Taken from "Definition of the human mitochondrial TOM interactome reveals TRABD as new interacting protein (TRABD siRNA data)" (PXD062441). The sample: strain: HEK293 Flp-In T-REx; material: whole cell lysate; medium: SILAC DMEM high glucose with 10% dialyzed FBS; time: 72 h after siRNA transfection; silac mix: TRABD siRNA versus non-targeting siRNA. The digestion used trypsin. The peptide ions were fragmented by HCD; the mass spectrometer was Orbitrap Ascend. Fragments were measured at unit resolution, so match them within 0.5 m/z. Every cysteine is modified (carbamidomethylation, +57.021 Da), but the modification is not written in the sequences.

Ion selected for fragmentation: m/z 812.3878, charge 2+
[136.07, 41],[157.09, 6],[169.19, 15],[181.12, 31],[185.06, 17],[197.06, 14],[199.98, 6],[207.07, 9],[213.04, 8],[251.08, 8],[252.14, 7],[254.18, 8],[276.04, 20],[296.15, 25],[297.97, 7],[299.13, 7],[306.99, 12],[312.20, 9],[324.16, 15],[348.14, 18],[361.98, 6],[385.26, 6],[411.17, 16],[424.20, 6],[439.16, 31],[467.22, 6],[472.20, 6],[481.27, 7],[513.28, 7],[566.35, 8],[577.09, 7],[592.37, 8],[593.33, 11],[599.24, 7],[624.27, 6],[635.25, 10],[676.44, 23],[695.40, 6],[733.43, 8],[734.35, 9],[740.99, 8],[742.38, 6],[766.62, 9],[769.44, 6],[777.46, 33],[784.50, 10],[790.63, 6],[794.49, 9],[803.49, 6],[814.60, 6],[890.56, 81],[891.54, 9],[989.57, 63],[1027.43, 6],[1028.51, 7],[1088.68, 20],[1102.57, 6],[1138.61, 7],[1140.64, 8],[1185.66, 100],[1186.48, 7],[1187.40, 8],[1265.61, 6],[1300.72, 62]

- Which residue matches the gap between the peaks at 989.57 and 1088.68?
  The gap comes to 99.11. The residue that fits is valine (V), residue mass 99.07.

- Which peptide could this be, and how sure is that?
  1. YCDPVVLTYQAER(+10.01)	0.99

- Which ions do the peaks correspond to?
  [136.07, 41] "unassigned",[157.09, 6] "unassigned",[169.19, 15] "unassigned",[181.12, 31] "unassigned",[185.06, 17] "y1",[197.06, 14] "unassigned",[199.98, 6] "unassigned",[207.07, 9] "unassigned",[213.04, 8] "unassigned",[251.08, 8] "unassigned",[252.14, 7] "unassigned",[254.18, 8] "unassigned",[276.04, 20] "unassigned",[296.15, 25] "a2",[297.97, 7] "unassigned",[299.13, 7] "unassigned",[306.99, 12] "unassigned",[312.20, 9] "unassigned",[324.16, 15] "b2",[348.14, 18] "unassigned",[361.98, 6] "unassigned",[385.26, 6] "y3",[411.17, 16] "a3",[424.20, 6] "unassigned",[439.16, 31] "b3",[467.22, 6] "unassigned",[472.20, 6] "unassigned",[481.27, 7] "unassigned",[513.28, 7] "y4",[566.35, 8] "unassigned",[577.09, 7] "unassigned",[592.37, 8] "unassigned",[593.33, 11] "y10²⁺",[599.24, 7] "unassigned",[624.27, 6] "unassigned",[635.25, 10] "b5",[676.44, 23] "y5",[695.40, 6] "unassigned",[733.43, 8] "unassigned",[734.35, 9] "b6",[740.99, 8] "unassigned",[742.38, 6] "unassigned",[766.62, 9] "unassigned",[769.44, 6] "unassigned",[777.46, 33] "y6",[784.50, 10] "unassigned",[790.63, 6] "unassigned",[794.49, 9] "unassigned",[803.49, 6] "precursor-H2O²⁺",[814.60, 6] "unassigned",[890.56, 81] "y7",[891.54, 9] "y7+i",[989.57, 63] "y8",[1027.43, 6] "unassigned",[1028.51, 7] "unassigned",[1088.68, 20] "y9",[1102.57, 6] "unassigned",[1138.61, 7] "unassigned",[1140.64, 8] "unassigned",[1185.66, 100] "y10",[1186.48, 7] "y10+i",[1187.40, 8] "unassigned",[1265.61, 6] "unassigned",[1300.72, 62] "y11"